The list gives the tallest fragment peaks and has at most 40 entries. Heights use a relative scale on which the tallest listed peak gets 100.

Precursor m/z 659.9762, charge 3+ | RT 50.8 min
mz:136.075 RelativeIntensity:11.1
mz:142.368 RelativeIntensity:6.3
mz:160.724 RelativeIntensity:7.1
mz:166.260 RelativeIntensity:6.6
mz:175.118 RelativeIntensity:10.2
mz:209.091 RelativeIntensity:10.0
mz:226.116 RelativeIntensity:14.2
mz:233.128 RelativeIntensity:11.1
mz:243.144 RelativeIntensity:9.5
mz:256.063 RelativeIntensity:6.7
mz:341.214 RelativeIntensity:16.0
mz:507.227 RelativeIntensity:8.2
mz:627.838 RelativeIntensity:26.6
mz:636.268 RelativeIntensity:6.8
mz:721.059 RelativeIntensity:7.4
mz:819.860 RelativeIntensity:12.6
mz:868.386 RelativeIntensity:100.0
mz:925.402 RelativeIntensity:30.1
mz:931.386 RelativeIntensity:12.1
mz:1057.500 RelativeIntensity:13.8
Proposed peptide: KNPYYYLREDEATC[Carbamidomethyl]R - 90%
Modifications: carbamidomethylation on C14 | Elemental formula: C86H128N24O28S | Calculated mass: 1976.9051 Da | Precursor error: +0.9 ppm | Intensity explained: 62% | Bonds covered: 6 of 14 | Protein: Fructose-1,6-bisphosphatase class 3 (fbp, A0ABN3ZEW6) | Residues: 498-512 | Precursor neutral mass: 1976.907 Da | Order not shown by the fragments: Y4-D10, A12-C14
Fragment assignments:
mz:136.075 RelativeIntensity:11.1 ion:imm. Y
mz:142.368 RelativeIntensity:6.3 ion:unknown
mz:160.724 RelativeIntensity:7.1 ion:unknown
mz:166.260 RelativeIntensity:6.6 ion:unknown
mz:175.118 RelativeIntensity:10.2 ion:y1
mz:209.091 RelativeIntensity:10.0 ion:unknown
mz:226.116 RelativeIntensity:14.2 ion:b2-NH3
mz:233.128 RelativeIntensity:11.1 ion:unknown
mz:243.144 RelativeIntensity:9.5 ion:b2
mz:256.063 RelativeIntensity:6.7 ion:unknown
mz:341.214 RelativeIntensity:16.0 ion:unknown
mz:507.227 RelativeIntensity:8.2 ion:y4
mz:627.838 RelativeIntensity:26.6 ion:unknown
mz:636.268 RelativeIntensity:6.8 ion:y5
mz:721.059 RelativeIntensity:7.4 ion:unknown
mz:819.860 RelativeIntensity:12.6 ion:y12^2
mz:868.386 RelativeIntensity:100.0 ion:y13^2
mz:925.402 RelativeIntensity:30.1 ion:y14^2
mz:931.386 RelativeIntensity:12.1 ion:unknown
mz:1057.500 RelativeIntensity:13.8 ion:unknown

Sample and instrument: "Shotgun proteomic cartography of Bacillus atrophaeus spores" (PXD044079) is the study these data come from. The sample was obtained from Bacillus atrophaeus ATCC 9372. Sample conditions: strain: ATCC 9372; material: spores; extract: SDS-PAGE single band, trypsin digest. For digestion, trypsin was used. Instrument: Q Exactive HF.